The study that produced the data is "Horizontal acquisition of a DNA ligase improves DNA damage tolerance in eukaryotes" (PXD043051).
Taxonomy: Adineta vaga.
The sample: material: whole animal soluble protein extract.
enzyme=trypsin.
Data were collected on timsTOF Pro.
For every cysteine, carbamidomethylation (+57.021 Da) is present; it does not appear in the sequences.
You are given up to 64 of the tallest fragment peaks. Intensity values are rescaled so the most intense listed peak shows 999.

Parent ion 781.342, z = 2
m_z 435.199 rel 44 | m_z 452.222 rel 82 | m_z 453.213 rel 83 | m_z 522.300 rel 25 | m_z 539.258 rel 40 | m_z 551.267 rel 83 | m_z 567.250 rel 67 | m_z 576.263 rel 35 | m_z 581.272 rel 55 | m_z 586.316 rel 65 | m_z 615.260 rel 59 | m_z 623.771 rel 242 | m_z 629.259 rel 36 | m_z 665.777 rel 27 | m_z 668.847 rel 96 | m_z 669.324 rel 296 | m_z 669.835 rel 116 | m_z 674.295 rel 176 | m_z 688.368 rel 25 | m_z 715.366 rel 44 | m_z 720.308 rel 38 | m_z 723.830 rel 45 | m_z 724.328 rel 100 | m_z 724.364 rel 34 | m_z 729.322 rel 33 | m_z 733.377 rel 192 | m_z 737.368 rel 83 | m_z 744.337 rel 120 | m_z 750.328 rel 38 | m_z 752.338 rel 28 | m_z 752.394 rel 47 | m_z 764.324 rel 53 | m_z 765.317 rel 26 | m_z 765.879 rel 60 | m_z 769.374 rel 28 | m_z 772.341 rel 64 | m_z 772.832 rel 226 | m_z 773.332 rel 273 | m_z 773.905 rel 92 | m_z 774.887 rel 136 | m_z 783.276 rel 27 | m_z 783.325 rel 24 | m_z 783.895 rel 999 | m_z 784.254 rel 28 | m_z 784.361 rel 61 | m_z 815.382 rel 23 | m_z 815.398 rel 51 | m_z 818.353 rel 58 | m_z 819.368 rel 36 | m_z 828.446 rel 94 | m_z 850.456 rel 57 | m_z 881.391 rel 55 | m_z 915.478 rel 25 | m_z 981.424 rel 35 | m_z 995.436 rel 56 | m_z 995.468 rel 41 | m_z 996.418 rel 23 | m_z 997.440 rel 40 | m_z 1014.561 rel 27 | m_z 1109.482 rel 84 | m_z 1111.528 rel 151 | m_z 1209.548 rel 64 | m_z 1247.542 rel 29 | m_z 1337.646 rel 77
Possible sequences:
- DVTHNNHYENYR (confidence 99%)
Modified residues: none; Backbone bonds with an ion: 9 of 11; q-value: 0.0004; Order taken from the database: N10-R12
Labelled peaks:
ion	m/z
b4-H2O	435.199
y3	452.222
b4	453.213
a5	539.258
b5	567.250
y4	581.272
y9-NH3²⁺	615.260
y9²⁺	623.771
y10-NH3²⁺	665.777
y10²⁺	674.295
y11²⁺	723.830
y5	744.337
p-H2O²⁺	772.341
p-NH3²⁺	772.832
p-NH3²⁺ 13C	773.332
b7	818.353
y6	881.391
b8	981.424
y7	995.436
y8	1109.482